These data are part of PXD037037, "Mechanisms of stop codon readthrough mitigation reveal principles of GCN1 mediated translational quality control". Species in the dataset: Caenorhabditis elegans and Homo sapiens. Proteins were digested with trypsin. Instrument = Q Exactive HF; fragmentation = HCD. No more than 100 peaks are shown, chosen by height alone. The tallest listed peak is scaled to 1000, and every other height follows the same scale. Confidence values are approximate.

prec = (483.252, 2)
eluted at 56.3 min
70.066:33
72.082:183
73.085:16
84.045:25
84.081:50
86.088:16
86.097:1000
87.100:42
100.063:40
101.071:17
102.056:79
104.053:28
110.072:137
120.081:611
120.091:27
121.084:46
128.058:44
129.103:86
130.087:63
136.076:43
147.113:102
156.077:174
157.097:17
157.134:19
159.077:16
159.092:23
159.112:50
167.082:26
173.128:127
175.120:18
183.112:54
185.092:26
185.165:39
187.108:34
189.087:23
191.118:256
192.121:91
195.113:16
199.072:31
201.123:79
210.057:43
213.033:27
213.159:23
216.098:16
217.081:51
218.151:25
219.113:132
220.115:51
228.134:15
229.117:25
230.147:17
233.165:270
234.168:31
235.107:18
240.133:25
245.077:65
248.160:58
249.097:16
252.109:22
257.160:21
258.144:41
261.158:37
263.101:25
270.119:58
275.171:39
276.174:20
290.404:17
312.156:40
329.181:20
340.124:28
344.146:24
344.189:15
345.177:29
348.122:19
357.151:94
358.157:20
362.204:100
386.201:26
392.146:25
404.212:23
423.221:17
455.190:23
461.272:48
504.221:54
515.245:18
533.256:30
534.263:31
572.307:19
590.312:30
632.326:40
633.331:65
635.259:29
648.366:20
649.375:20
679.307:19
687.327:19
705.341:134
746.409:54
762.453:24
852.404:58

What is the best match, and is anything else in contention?
LFDEVNTK [near certain, 99%]

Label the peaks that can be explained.
72.082 V immonium, 73.085 V immonium isotope, 84.045 E-H2O immonium, 84.081 K-NH3 immonium, 86.097 L/I immonium, 87.100 L/I immonium isotope, 102.056 E immonium, 120.081 F immonium, 121.084 F immonium isotope, 129.103 y1-H2O, 130.087 y1-NH3, 147.113 y1, 201.123 internal EV-CO, 216.098 internal NT, 217.081 internal DE-CO, 229.117 internal EV, 230.147 y2-H2O, 233.165 a2, 234.168 a2 isotope, 235.107 internal FD-CO, 245.077 internal DE, 248.160 y2, 261.158 b2, 263.101 internal FD, 344.146 internal DEV, 344.189 y3-H2O, 345.177 y3-NH3, 362.204 y3, 392.146 internal FDE, 461.272 y4, 572.307 y5-H2O, 590.312 y5, 687.327 y6-H2O, 705.341 y6, 852.404 y7

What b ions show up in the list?
b2.